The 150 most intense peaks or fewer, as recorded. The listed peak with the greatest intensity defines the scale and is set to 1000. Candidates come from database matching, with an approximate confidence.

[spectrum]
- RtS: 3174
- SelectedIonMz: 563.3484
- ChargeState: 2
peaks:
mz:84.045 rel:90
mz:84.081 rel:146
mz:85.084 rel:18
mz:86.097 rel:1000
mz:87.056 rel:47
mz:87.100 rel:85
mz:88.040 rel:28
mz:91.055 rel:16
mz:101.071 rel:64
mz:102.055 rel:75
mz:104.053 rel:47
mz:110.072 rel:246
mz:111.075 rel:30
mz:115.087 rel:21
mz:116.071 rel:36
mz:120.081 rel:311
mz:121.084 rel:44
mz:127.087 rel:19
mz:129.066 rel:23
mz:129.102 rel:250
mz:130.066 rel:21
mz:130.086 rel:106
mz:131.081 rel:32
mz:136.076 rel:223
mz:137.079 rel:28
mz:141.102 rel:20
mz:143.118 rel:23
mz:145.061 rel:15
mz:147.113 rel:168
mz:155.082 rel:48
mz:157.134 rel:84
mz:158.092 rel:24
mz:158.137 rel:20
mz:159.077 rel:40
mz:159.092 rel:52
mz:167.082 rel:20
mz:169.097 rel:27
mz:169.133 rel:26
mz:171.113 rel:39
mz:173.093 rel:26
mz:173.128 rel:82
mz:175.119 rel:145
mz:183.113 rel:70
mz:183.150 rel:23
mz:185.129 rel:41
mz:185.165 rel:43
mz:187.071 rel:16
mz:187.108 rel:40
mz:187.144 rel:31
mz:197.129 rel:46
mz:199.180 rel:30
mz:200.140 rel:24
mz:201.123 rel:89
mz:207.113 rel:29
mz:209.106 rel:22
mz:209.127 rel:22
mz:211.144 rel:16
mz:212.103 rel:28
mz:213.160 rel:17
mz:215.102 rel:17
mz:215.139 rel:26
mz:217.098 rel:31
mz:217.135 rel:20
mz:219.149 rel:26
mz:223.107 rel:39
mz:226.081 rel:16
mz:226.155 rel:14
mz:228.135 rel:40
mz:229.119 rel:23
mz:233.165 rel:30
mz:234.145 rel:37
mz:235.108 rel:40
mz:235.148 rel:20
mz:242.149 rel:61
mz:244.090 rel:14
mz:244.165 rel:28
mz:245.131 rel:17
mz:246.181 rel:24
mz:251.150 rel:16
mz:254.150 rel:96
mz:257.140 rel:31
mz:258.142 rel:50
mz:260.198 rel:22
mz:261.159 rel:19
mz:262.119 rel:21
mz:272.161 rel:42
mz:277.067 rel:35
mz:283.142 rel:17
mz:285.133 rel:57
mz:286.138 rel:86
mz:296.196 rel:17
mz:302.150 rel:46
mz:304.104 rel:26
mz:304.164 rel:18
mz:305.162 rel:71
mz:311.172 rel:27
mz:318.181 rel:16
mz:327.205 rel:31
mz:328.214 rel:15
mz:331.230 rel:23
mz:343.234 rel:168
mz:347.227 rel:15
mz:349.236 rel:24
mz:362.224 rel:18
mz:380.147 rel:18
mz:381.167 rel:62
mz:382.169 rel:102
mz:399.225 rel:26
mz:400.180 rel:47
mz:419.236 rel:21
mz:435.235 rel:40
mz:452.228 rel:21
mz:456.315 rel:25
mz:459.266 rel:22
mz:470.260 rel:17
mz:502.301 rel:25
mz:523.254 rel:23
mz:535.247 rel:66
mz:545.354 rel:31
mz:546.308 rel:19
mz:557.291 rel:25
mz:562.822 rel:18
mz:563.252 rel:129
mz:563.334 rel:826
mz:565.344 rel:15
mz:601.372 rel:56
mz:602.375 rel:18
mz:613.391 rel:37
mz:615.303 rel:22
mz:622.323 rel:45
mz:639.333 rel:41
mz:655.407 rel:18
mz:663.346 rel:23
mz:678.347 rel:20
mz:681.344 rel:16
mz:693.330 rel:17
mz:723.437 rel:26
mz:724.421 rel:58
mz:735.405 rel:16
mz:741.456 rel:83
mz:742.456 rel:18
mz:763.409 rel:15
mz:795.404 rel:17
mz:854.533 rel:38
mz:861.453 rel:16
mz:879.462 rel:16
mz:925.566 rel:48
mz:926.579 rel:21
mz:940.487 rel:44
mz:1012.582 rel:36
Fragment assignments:
ion	m/z
immonium L/I	86.10
y1-H2O	129.10
y1	147.11
immonium K-NH3	84.08
y1-NH3	130.09
b3-H2O	254.15
immonium Q-NH3	84.05
b2	201.12
immonium L/I iso1	87.10
y6	741.46
a2	173.13
b2-H2O	183.11
immonium Q	101.07
y6-NH3	724.42
y8	925.57
b3	272.16
b6-NH3	639.33
y7	854.53
y5	613.39
a3	244.17
y6-H2O	723.44
y2	260.20
y6-H2O 2+	362.22
y6 iso1	742.46
immonium K-NH3 iso1	85.08
Best match: LSAIQE[Methyl]LPIK
Probability correct: 90%
Mods: methylation on E6
Mass error: +1.5 ppm
Matched intensity: 33%
Protein: Transketolase (V1I91_11625, A0ABU7IV64)
Protein positions: 447-456
Observed mass: 1124.682 Da
Residues the ladder does not order: L1-S2, E6-P8

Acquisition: organism=Maribacter sp. MAR_2009_72. Cells pelleted, bead-beating lysis, short SDS-PAGE run, in-gel trypsin digestion, C18 desalting; EASY-nLC 1200 with self-packed C18 column, 85 min gradient, Q Exactive HF data-dependent top 15 acquisition, label-free quantification. Proteolysis: trypsin. The mass spectrometer used was Q Exactive HF, with HCD as the fragmentation method.